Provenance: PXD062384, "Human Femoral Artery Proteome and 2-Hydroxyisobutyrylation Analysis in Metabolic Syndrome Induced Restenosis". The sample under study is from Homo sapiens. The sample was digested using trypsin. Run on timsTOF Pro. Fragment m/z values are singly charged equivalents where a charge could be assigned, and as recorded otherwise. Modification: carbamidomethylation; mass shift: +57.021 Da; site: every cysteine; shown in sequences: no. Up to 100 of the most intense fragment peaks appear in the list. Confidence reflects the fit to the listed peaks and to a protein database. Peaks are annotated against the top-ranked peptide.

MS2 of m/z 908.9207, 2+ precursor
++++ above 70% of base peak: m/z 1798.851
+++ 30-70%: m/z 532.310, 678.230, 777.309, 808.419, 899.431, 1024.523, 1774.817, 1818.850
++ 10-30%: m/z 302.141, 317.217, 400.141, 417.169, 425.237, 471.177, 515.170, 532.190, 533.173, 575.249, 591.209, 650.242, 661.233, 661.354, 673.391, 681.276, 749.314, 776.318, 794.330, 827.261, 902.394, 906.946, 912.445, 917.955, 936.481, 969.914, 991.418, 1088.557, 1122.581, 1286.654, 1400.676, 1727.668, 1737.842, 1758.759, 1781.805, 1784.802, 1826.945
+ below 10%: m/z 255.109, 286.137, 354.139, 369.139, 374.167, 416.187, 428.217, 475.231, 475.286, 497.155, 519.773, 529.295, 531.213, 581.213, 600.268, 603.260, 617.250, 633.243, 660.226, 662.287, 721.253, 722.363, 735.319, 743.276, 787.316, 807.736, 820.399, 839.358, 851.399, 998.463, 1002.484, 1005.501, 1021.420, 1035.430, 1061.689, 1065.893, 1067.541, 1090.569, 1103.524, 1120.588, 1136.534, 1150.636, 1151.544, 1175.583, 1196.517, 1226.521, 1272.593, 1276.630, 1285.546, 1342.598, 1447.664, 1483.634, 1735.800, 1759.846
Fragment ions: [(317.217, "y3"), (400.141, "b4-NH3"), (417.169, "b4"), (475.286, "y5"), (515.170, "b5-NH3"), (532.190, "b5"), (532.310, "y6"), (661.354, "y7"), (678.230, "b6-NH3"), (776.318, "b7-H2O"), (777.309, "b7-NH3"), (794.330, "b7"), (808.419, "y8"), (851.399, "y16++"), (936.481, "y9"), (991.418, "b9-H2O"), (1005.501, "y10-H2O"), (1122.581, "y11"), (1285.546, "b11"), (1400.676, "y13")]
Match: DSGR[+0.9840]DYVSQFEGSALGK, probability 90%
Modifications: citrullination on R4; Theoretical neutral mass: 1815.8275 Da; Mass error: -0.4 ppm; Share of listed intensity explained: 30%; Backbone bonds with an ion: 11 of 16; Protein match: Apolipoprotein A-I (APOA1, P02647); Protein positions: 48-64; Organism: Homo sapiens; Order taken from the database: S2-R4, S13-A14, L15-K17